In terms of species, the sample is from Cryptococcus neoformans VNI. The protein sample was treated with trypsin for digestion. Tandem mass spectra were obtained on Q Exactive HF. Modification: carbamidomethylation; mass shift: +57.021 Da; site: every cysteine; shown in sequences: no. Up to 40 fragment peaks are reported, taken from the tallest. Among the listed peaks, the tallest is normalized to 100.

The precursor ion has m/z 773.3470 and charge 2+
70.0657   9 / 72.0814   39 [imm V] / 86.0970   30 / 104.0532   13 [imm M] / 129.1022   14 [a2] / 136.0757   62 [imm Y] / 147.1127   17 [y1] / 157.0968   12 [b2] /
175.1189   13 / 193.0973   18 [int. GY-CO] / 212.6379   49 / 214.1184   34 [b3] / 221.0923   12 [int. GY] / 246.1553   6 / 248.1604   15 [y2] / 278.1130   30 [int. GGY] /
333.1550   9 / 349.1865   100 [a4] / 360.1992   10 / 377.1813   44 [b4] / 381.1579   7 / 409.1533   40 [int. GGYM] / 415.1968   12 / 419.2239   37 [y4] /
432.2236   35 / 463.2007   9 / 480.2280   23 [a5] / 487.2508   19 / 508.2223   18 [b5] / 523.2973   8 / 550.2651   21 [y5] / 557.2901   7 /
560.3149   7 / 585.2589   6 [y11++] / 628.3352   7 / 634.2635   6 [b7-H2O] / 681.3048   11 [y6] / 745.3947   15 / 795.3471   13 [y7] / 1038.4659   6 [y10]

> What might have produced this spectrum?
VGGYMGSVNMMGNTK, firm, 99%

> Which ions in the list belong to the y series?
y1, y2, y4, y5, y6, y7, y10 and y11.

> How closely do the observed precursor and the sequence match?
Computed m/z 773.3466, giving +0.6 ppm error.

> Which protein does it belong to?
CENP-V/GFA domain-containing protein (CNAG_04206, J9VRS0), residues 37 to 51.

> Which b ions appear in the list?
b2, b3, b4 and b5.